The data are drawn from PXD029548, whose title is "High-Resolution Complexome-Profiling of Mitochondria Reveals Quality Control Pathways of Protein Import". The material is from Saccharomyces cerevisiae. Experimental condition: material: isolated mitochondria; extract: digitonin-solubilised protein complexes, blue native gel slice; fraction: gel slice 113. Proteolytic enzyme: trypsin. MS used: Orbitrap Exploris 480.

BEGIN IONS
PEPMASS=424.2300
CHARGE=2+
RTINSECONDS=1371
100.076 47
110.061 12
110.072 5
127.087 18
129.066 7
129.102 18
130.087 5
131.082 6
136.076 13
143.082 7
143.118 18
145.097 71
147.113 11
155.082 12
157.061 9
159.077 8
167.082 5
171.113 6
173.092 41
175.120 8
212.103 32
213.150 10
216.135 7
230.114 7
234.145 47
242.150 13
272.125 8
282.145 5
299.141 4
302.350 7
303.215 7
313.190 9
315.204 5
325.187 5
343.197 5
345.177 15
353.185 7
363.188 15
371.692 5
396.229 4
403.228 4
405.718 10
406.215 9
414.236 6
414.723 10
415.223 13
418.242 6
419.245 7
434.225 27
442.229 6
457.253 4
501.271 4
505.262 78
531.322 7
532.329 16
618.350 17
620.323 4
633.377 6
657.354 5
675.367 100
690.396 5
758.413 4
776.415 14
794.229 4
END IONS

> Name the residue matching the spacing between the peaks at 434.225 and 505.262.
The distance between the peaks is 71.037, which fits the residue mass of alanine (A), 71.037.

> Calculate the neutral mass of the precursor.
846.445 Da, where the mass equals 2 times (m/z − 1.00728).

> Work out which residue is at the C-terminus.
Lysine, K.

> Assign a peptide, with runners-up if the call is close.
ATGLAAESK, 0.99

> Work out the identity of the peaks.
147.113 is y1 | 234.145 is y2 | 363.188 is y3 | 434.225 is y4 | 505.262 is y5 | 618.350 is y6 | 675.367 is y7 | 776.415 is y8 | 173.092 is b2 | 230.114 is b3 | 343.197 is b4 | 414.236 is b5 | 129.102 is y1-H2O | 130.087 is y1-NH3 | 216.135 is y2-H2O | 345.177 is y3-H2O | 657.354 is y7-H2O | 155.082 is b2-H2O | 212.103 is b3-H2O | 325.187 is b4-H2O | 145.097 is a2 | 315.204 is a4 | 415.223 is p-H2O(2+) | 131.082 is int TG-CO | 143.082 is int AA | 143.118 is int GL-CO | 159.077 is int TG | 171.113 is int GL | 242.150 is int GLA | 272.125 is int AAE | 313.190 is int GLAA

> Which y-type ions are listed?
y1, y2, y3, y4, y5, y6, y7 and y8.

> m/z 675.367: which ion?
The signal at m/z 675.367 is annotated y7: the last 7 residues (GLAAESK), charge 1+.